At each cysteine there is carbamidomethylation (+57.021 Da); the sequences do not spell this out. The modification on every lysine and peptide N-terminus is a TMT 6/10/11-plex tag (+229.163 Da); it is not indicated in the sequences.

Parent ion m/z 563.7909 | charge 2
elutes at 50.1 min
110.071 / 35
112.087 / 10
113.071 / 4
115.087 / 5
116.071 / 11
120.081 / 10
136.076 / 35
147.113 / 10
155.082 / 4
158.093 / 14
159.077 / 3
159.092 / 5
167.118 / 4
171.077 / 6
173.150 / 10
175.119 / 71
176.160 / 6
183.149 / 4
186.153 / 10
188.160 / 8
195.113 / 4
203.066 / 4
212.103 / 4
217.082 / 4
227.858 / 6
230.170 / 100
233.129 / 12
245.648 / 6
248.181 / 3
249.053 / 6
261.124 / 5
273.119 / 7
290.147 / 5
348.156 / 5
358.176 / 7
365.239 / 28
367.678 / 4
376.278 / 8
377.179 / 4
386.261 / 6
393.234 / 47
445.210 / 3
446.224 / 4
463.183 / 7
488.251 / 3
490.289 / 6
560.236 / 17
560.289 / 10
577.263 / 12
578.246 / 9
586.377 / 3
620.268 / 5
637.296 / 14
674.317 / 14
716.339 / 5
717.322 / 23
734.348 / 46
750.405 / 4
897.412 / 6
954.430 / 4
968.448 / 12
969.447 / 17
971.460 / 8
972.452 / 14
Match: YPPYSDR
Confidence: near certain, 98%
Other candidates: none
PTMs: only the fixed ones | Formula: C49[13C]4H76N11[15N]O15 | Monoisotopic mass: 1125.5658 Da | Mass error: +1.3 ppm | Bonds covered: 5 of 6 | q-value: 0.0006 | Neutral mass: 1125.567 Da | Stretches of unproven order: P3-Y4
Assigned peaks:
230.170	intact tag
175.119	y1
393.234	b1
734.348	y6
136.076	imm(Y)
365.239	a1
717.322	y6-NH3
560.236	internal PPYSD
158.093	y1-NH3
637.296	y5
233.129	internal PY-CO
112.087	imm(R-NH3)
273.119	y2-NH3
463.183	internal PYSD
358.176	internal PPY
490.289	b2
261.124	internal PY
348.156	internal PYS
716.339	y6-H2O
620.268	y5-NH3
290.147	y2
195.113	internal PP
750.405	b4
377.179	y3
167.118	internal PP-CO
367.678	y6^2
203.066	internal SD
445.210	internal PPYS

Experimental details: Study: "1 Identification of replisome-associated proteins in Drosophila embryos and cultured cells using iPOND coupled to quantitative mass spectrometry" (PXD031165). Sampled organism(s): Drosophila melanogaster. Sample details: extract: iPOND streptavidin pull-down of EdU-labelled nascent chromatin; multiplexed conditions: EdU pulse and thymidine chase replicates. Protein cleavage by trypsin. Peptide fragmentation: HCD.